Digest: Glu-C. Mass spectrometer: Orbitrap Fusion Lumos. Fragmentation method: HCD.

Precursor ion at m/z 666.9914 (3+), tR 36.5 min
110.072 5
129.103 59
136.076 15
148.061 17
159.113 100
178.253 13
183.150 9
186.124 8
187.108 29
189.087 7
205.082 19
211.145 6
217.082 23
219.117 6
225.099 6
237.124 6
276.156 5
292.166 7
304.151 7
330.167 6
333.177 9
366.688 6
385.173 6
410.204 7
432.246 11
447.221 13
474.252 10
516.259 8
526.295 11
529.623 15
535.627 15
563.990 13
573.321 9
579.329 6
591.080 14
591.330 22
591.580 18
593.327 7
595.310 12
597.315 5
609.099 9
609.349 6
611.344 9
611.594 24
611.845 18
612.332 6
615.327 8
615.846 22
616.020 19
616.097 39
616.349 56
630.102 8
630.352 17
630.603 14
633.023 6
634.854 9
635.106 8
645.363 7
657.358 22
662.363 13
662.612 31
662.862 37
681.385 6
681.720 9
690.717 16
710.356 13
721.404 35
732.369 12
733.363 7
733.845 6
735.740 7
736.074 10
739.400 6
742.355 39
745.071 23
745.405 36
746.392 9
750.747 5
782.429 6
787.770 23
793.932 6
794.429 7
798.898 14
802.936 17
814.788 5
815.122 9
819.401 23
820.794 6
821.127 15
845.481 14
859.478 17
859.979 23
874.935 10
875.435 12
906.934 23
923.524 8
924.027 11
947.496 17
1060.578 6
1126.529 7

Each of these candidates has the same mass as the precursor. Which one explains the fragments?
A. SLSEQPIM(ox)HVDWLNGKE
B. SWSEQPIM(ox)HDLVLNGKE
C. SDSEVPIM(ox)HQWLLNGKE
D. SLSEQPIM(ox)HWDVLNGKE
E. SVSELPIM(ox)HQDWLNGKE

Option E. For the b and y ions, the match counts are 5 for A, 4 for B, 5 for C, 4 for D and 10 for E.

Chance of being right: 0.99
Marked peaks:
imm H: 110.072
y1: 148.061
a2: 159.113
b2: 187.108
y2: 276.156
int SEL: 330.167
y3: 333.177
b4-H2O: 385.173
y4: 447.221
b6-H2O: 595.310
y12-CH4SO^2: 710.356
y12-NH3^2: 733.845
y12^2: 742.355
y6: 746.392
y13^2: 798.898
y15-CH4SO^2: 874.935
y15-CH4SO^2 M+1: 875.435
y15^2: 906.934
y9: 1126.529